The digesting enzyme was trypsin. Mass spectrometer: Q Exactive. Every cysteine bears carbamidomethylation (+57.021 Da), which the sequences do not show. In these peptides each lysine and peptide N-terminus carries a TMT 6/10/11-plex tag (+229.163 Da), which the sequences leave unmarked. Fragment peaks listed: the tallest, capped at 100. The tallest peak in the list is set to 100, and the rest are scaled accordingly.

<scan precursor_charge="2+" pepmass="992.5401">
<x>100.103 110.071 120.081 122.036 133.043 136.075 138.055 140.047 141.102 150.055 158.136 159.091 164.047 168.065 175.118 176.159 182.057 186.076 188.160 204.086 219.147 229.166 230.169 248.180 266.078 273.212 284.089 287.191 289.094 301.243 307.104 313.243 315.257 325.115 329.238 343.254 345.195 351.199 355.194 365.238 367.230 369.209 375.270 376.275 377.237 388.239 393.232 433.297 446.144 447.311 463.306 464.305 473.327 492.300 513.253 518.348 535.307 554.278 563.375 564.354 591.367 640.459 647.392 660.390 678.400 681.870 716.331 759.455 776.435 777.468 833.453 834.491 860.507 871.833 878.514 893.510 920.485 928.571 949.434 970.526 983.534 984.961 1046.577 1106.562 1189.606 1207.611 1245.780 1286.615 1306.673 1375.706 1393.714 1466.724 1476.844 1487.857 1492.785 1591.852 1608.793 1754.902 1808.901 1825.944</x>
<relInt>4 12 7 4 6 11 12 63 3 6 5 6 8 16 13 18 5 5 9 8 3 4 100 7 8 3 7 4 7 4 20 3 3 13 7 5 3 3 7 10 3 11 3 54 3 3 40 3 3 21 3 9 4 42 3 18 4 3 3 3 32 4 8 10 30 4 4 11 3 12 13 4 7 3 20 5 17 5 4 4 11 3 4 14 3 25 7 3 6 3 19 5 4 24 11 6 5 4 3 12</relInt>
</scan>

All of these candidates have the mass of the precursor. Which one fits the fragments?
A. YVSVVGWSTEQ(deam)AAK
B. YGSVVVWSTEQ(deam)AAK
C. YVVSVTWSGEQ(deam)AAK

Option: C; peptide: YVVSVTWSGEQ(deam)AAK.

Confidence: near certain, 99%
Assignments: 136.075 [immonium Y]; 159.091 [immonium W]; 230.169 [whole tag]; 365.238 [a1]; 376.275 [y1]; 393.232 [b1]; 447.311 [y2]; 464.305 [a2]; 492.300 [b2]; 518.348 [y3]; 563.375 [a3]; 591.367 [b3]; 647.392 [y4]; 660.390 [b4-H2O]; 678.400 [b4]; 759.455 [b5-H2O]; 776.435 [y5]; 777.468 [b5]; 833.453 [y6]; 860.507 [b6-H2O]; 878.514 [b6]; 920.485 [y7]; 983.534 [precursor-H2O 2+]; 1046.577 [b7-H2O]; 1106.562 [y8]; 1189.606 [y9-H2O]; 1207.611 [y9]; 1306.673 [y10]; 1375.706 [y11-H2O]; 1393.714 [y11]; 1466.724 [b11]; 1492.785 [y12]; 1591.852 [y13]; 1608.793 [b13]